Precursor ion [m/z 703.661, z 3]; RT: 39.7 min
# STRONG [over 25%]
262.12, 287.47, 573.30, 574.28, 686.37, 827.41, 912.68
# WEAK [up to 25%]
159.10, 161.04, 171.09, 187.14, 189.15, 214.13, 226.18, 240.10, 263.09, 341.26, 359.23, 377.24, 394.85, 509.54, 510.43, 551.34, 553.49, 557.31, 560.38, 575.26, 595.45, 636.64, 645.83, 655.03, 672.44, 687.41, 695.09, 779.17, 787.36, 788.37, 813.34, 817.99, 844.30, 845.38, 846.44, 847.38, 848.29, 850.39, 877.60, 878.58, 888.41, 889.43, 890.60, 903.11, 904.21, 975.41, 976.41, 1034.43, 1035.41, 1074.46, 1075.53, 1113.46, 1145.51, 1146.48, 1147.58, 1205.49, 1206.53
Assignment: STS(+79.97)TPNVHMVSTTLPVDSR
Match confidence: tentative, 55%
Other possibilities: STST(+79.97)PNVHMVSTTLPVDSR - doubtful, 35%; S(+79.97)TSTPNVHMVSTTLPVDSR - doubtful, 5%
Positional isomers that this scan does not fully resolve.
Source protein: RAF proto-oncogene serine/threonine-protein kinase (RAF1, P04049) | Taxon: Homo sapiens | Neutral mass: 2107.961 Da
Assignments under the best match:
y2: 262.12
y3: 377.24
y5: 573.30
y5++: 287.47
y6: 686.37
y7: 787.36
y8: 888.41
y9: 975.41
y10: 1074.46
y11: 1205.49
y15++: 827.41
y16++: 877.60
b2-H2O: 171.09
a2: 161.04
b2 or y3++: 189.15
y3-H2O or b4-H3PO4: 359.23
y5 iso1: 574.28
y6 iso1: 687.41
y7 iso1: 788.37
y9 iso1: 976.41
y10 iso1: 1075.53

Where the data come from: The study's record names Homo sapiens and Human coronavirus OC43. The sample was digested using trypsin. How were the spectra acquired? On Orbitrap Fusion Lumos, using HCD. Low-resolution MS/MS; allow 0.5 m/z on fragment masses.